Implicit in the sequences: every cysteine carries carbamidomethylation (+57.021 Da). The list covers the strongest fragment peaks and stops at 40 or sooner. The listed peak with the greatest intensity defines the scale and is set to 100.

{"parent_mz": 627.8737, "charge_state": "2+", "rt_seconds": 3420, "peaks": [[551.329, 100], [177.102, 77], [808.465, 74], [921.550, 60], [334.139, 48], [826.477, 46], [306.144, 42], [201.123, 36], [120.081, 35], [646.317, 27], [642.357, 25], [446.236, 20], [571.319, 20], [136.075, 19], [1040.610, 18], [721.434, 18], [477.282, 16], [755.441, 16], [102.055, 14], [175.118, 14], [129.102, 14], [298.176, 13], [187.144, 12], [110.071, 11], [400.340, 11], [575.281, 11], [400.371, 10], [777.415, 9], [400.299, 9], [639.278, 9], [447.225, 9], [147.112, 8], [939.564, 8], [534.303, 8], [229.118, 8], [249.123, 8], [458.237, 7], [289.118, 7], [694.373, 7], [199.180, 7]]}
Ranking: {"LTTIALALGPER": "99%"}
Modified residues: none | Share of listed intensity explained: 36% | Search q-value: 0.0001 | Source protein: Serine/threonine protein phosphatase 2a regulatory subunit A, putative (G4LUR0) | Residues: 35-46 | Observed mass: 1253.733 Da
Annotation: 102.055 = imm. E | 175.118 = y1 | 187.144 = a2 | 298.176 = b3-18 | 458.237 = y4 | 571.319 = y5 | 642.357 = y6 | 755.441 = y7 | 808.465 = y8-18 | 826.477 = y8 | 921.550 = y9-18 | 939.564 = y9 | 1040.610 = y10

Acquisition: The sample was prepared from Schistosoma mansoni. Experimental condition: material: esophageal fragment of adult worm; time: adult, 45 days after mouse infection. The proteins had been digested by trypsin. Acquisition was done on Q Exactive HF.